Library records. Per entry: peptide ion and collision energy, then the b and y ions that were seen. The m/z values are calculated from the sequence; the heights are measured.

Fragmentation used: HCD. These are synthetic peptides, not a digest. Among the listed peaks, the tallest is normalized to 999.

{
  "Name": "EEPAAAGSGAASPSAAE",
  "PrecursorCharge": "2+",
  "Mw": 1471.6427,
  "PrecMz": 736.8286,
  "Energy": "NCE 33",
  "mz_values": [148.060, 219.098, 259.092, 290.135, 356.145, 377.167, 427.182, 474.219, 498.219, 561.251, 569.257, 626.278, 632.289, 703.326, 713.310, 760.347, 770.332, 841.369, 904.401, 912.406, 975.438, 999.438, 1183.523, 1254.560],
  "intensity_values": [599, 619, 240, 110, 60, 60, 80, 999, 200, 250, 220, 70, 30, 20, 80, 40, 60, 150, 30, 180, 30, 180, 20, 20],
  "annotation": ["y1", "y2", "b2", "y3", "b3", "y4", "b4", "y5", "b5", "y6", "b6", "b7", "y7", "y8", "b8", "y9", "b9", "b10", "y11", "b11", "y12", "b12", "b14", "b15"]
}

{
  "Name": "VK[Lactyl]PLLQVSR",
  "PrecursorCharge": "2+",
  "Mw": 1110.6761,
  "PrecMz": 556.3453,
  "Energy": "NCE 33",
  "mz_values": [175.119, 262.151, 300.192, 361.219, 397.245, 406.753, 489.278, 506.811, 510.329, 602.362, 623.413, 715.446, 751.471, 812.499, 1012.615],
  "intensity_values": [17, 9, 133, 13, 3, 96, 40, 32, 1, 89, 1, 47, 2, 999, 6],
  "annotation": ["y1", "y2", "b2", "y3", "b3", "y7^2", "y4", "y8^2", "b4", "y5", "b5", "y6", "b6", "y7", "y8"]
}

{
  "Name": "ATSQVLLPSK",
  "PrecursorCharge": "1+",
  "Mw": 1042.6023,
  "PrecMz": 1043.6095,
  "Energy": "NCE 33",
  "mz_values": [147.113, 173.092, 234.145, 331.198, 388.183, 444.282, 487.251, 557.366, 600.335, 656.434, 713.419, 871.525],
  "intensity_values": [60, 90, 120, 999, 290, 410, 679, 180, 589, 70, 210, 20],
  "annotation": ["y1", "b2", "y2", "y3", "b4", "y4", "b5", "y5", "b6", "y6", "b7", "y8"]
}

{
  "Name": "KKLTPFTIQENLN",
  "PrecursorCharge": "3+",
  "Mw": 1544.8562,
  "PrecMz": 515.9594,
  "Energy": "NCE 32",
  "mz_values": [129.102, 133.061, 246.145, 257.197, 284.694, 358.229, 370.281, 408.753, 465.295, 471.329, 529.324, 593.845, 650.867, 707.409, 715.450, 816.498, 929.582, 1057.641, 1186.683, 1300.726],
  "intensity_values": [80, 999, 110, 40, 10, 50, 30, 80, 130, 170, 190, 190, 320, 50, 50, 110, 150, 50, 20, 40],
  "annotation": ["b2^2", "y1", "y2", "b2", "b5^2", "b6^2", "b3", "b7^2", "b8^2", "b4", "b9^2", "b10^2", "b11^2", "b12^2", "b6", "b7", "b8", "b9", "b10", "b11"]
}

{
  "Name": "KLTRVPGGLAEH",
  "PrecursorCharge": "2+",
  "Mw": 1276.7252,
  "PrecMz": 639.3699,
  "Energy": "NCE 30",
  "mz_values": [156.077, 285.119, 356.156, 497.314, 561.835, 598.404, 680.336, 922.583, 993.620, 1122.663],
  "intensity_values": [999, 143, 95, 95, 143, 95, 143, 95, 190, 619],
  "annotation": ["y1", "y2", "y3", "b10^2", "b11^2", "b5", "y7", "b9", "b10", "b11"]
}

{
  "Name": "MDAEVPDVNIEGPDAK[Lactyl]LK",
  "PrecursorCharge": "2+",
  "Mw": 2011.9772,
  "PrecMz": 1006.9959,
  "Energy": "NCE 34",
  "mz_values": [147.113, 247.075, 260.197, 318.112, 447.154, 460.313, 531.350, 546.223, 646.377, 734.388, 743.430, 758.303, 783.922, 800.451, 929.494, 1042.578, 1156.621, 1255.689, 1370.716, 1467.769, 1566.837],
  "intensity_values": [80, 455, 92, 609, 623, 149, 227, 67, 32, 35, 539, 32, 33, 630, 307, 160, 280, 137, 77, 999, 62],
  "annotation": ["y1", "b2", "y2", "b3", "b4", "y3", "y4", "b5", "y5", "y13^2", "y6", "b7", "y14^2", "y7", "y8", "y9", "y10", "y11", "y12", "y13", "y14"]
}

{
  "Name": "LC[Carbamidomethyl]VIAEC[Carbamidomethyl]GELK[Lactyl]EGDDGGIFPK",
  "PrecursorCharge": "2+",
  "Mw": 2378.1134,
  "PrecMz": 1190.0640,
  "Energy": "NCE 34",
  "mz_values": [147.113, 244.166, 391.234, 618.361, 905.436, 1034.479, 1234.595],
  "intensity_values": [420, 999, 705, 262, 497, 386, 251],
  "annotation": ["y1", "y2", "y3", "y6", "y9", "y10", "y11"]
}

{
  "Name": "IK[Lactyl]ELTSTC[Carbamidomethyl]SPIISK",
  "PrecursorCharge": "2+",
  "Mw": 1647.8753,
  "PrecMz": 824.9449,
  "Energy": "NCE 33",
  "mz_values": [147.113, 234.145, 314.207, 347.229, 443.250, 496.758, 556.334, 557.366, 644.398, 657.382, 1092.524, 1335.682],
  "intensity_values": [168, 552, 914, 274, 999, 20, 117, 608, 199, 44, 18, 29],
  "annotation": ["y1", "y2", "b2", "y3", "b3", "y9^2", "b4", "y5", "y6", "b5", "b9", "y12"]
}

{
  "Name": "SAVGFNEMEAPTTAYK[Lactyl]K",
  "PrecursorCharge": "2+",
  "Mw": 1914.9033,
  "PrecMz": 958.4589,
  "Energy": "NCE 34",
  "mz_values": [147.113, 159.076, 258.145, 315.166, 347.229, 462.235, 510.292, 576.278, 581.329, 682.377, 705.320, 783.425, 880.477, 951.515, 1080.557, 1211.598, 1340.640, 1454.683, 1658.773],
  "intensity_values": [71, 191, 112, 167, 416, 54, 413, 26, 229, 165, 66, 55, 999, 476, 300, 332, 131, 175, 49],
  "annotation": ["y1", "b2", "b3", "b4", "y2", "b5", "y3", "b6", "y4", "y5", "b7", "y6", "y7", "y8", "y9", "y10", "y11", "y12", "y14"]
}

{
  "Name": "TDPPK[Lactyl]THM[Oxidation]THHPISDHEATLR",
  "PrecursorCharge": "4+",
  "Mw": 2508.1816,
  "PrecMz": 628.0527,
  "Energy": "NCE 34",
  "mz_values": [175.119, 217.082, 288.203, 314.135, 363.698, 380.200, 389.251, 411.187, 421.212, 425.886, 460.288, 464.728, 471.573, 505.255, 521.270, 554.267, 569.796, 589.330, 599.953, 633.636, 638.326, 700.341, 706.855, 712.351, 726.389, 732.692, 757.379, 765.043, 803.385, 830.897, 841.416, 899.426, 928.448, 949.950, 1041.532, 1050.008, 1098.534, 1138.585, 1275.644],
  "intensity_values": [139, 381, 40, 15, 251, 16, 132, 13, 28, 83, 568, 115, 28, 8, 46, 47, 999, 528, 31, 43, 247, 79, 56, 49, 330, 456, 46, 559, 9, 38, 82, 32, 394, 74, 111, 38, 37, 931, 56],
  "annotation": ["y1", "b2", "y2", "b3", "y6^2", "y10^3", "y3", "b4", "y7^2", "y11^3", "y4", "y8^2", "y12^3", "y13^3", "y9^2", "y14^3", "y10^2", "y5", "y15^3", "y16^3", "y11^2", "y17^3", "y12^2", "b6", "y6", "y18^3", "y13^2", "y19^3", "y20^3", "y14^2", "y7", "y15^2", "y8", "y16^2", "y9", "y17^2", "y18^2", "y10", "y11"]
}